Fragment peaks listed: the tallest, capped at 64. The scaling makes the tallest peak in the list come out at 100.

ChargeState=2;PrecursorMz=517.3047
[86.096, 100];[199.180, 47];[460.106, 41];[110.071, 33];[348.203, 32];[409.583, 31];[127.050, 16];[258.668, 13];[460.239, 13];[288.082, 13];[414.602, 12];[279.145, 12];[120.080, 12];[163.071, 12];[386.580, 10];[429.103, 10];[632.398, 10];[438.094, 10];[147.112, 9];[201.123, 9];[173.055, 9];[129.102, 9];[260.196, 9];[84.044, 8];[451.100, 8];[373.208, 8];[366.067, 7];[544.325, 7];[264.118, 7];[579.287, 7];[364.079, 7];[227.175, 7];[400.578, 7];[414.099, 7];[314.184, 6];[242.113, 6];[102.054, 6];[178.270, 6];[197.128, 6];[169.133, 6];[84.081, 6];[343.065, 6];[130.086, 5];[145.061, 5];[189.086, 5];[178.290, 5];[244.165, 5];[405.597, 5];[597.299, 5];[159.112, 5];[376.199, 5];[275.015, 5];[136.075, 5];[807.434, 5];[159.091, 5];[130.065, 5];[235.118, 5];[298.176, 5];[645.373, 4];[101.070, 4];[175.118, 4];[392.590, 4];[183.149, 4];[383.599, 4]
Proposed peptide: LLPIHPVTSG
Match confidence: more likely than not
Observed mass: 1032.595 Da
Assigned peaks: 86.096 = imm. L/I, 110.071 = imm. H, 145.061 = y2-H2O, 163.071 = y2, 199.180 = a2, 227.175 = b2, 264.118 = y3, 298.176 = internal PVT, 348.203 = internal PIH, 460.239 = y5, 544.325 = internal PIHPV, 579.287 = y6-H2O, 597.299 = y6, 645.373 = internal PIHPVT, 807.434 = y8

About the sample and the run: Organism(s): Homo sapiens. Proteins were subjected to digestion with trypsin. Note that the data were acquired on Thermo Orbitrap Fusion Lumos Tribrid with HCD fragmentation.